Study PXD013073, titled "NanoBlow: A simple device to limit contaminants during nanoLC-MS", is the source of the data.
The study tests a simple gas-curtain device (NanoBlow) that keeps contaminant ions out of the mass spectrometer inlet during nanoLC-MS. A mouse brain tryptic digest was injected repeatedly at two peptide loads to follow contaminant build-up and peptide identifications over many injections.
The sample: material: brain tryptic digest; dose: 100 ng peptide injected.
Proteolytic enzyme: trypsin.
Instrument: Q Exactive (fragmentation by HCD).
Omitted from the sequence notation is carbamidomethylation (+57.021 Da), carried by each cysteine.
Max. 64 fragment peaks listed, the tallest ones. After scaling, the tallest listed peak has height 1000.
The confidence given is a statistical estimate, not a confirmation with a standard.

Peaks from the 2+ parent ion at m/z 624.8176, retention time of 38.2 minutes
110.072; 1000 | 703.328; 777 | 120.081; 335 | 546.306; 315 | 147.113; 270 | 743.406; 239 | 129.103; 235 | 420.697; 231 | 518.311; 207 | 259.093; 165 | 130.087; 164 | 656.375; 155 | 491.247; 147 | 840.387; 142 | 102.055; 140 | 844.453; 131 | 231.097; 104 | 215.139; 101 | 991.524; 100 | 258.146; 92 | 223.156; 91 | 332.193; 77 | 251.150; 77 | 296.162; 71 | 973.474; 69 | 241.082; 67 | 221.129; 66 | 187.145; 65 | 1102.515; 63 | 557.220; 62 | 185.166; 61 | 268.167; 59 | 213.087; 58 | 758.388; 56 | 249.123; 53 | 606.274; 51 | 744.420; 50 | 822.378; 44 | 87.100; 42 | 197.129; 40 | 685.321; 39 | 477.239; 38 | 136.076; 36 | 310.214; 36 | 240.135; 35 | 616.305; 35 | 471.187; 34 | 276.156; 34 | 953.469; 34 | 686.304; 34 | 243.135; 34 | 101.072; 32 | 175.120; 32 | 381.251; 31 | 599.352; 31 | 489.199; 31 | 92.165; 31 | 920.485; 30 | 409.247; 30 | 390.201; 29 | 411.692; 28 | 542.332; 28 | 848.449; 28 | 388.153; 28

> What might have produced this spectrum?
[Gln->pyro-Glu]-QAILHPDTNEK
Confidence: 99%

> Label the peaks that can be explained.
Imm-Q 101.072
Imm-E 102.055
Imm-H 110.072
y1-H2O 129.103
y1-NH3 130.087
y1 147.113
int PD 213.087
int LH-CO 223.156
int LH 251.150
y2-H2O 258.146
a3 268.167
y2 276.156
b3 296.162
a4 381.251
y3 390.201
b4 409.247
y7-H2O^2 411.692
y7^2 420.697
y8^2 477.239
y4 491.247
a5 518.311
b5 546.306
int PDTNE 557.220
y5 606.274
p-NH3^2 616.305
y6-H2O 685.321
y6-NH3 686.304
y6 703.328
b7 758.388
y7-H2O 822.378
y7 840.387
y8 953.469
b9 973.474
b10 1102.515